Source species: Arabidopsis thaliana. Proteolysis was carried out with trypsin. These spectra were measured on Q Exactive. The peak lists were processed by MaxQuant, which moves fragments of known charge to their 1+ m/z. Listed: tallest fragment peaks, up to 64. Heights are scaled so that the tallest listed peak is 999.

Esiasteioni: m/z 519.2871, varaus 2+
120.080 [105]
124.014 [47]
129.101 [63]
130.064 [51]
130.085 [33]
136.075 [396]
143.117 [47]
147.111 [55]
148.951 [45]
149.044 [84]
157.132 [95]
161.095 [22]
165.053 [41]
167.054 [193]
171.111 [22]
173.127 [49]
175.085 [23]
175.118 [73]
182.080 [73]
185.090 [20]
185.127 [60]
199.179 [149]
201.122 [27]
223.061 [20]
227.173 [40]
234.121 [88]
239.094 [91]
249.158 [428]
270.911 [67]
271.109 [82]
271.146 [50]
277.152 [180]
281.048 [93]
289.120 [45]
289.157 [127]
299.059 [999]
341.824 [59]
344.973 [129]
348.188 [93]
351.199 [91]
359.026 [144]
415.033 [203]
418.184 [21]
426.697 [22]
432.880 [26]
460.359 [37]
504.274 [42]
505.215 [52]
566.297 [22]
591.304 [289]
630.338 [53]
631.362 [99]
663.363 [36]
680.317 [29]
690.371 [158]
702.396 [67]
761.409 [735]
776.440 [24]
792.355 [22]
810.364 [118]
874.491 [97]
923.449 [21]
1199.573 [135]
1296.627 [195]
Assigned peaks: 175.12 -> y1; 504.27 -> y4; 591.30 -> y5; 690.37 -> y6; 761.41 -> y7; 874.49 -> y8; 277.15 -> b2; 348.19 -> b3; 249.16 -> a2; 136.08 -> Imm-Y
Best hit: YLAVSLSER, probability 99%
Monoisotopic mass: 1036.5553 Da
Error: +4.2 ppm
Intensity explained: 35%
Bonds covered: 6 of 8
Residues whose order the peaks leave open: L6-E8